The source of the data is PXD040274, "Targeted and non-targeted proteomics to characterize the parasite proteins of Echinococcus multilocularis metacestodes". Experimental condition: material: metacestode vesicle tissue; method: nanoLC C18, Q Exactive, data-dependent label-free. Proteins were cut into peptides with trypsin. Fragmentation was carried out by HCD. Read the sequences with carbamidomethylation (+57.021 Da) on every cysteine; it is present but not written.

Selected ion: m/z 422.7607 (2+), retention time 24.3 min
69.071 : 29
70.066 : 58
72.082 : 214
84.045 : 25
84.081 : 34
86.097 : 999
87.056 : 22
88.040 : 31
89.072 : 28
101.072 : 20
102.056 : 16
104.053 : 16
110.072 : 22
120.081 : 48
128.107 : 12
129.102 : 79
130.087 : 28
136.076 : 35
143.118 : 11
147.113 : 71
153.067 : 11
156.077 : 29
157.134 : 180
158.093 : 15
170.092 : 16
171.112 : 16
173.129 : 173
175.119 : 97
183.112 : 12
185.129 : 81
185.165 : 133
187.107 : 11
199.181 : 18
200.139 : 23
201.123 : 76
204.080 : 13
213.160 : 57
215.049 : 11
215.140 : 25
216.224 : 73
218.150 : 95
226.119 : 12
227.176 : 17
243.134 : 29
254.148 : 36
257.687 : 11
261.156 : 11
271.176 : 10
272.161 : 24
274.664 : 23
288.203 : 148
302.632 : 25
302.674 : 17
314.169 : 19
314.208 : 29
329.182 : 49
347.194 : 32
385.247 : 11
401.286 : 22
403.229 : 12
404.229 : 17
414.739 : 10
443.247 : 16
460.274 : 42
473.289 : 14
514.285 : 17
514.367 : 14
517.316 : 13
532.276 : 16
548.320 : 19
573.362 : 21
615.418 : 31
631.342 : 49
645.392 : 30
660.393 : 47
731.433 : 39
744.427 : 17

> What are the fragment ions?
84.045 imm. E-H2O | 84.081 imm. K-NH3 | 86.097 imm. L/I | 102.056 imm. E | 129.102 y1-H2O | 130.087 y1-NH3 | 147.113 y1 | 157.134 a2 | 185.129 b2 | 199.181 internal LL-CO | 200.139 y2-H2O | 201.123 y2-NH3 | 215.140 internal LE-CO | 218.150 y2 | 227.176 internal LL | 243.134 internal LE | 254.148 b3-H2O | 272.161 b3 | 314.169 internal LEA | 314.208 internal SLL | 329.182 y3-H2O | 347.194 y3 | 385.247 b4 | 443.247 y4-NH3 | 460.274 y4 | 573.362 y5 | 660.393 y6 | 731.433 y7

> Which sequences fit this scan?
IASLLEAK (prob. 99%)

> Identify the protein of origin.
Fatty acid amide hydrolase 1 (A0A068YAJ8), residues 46 to 53.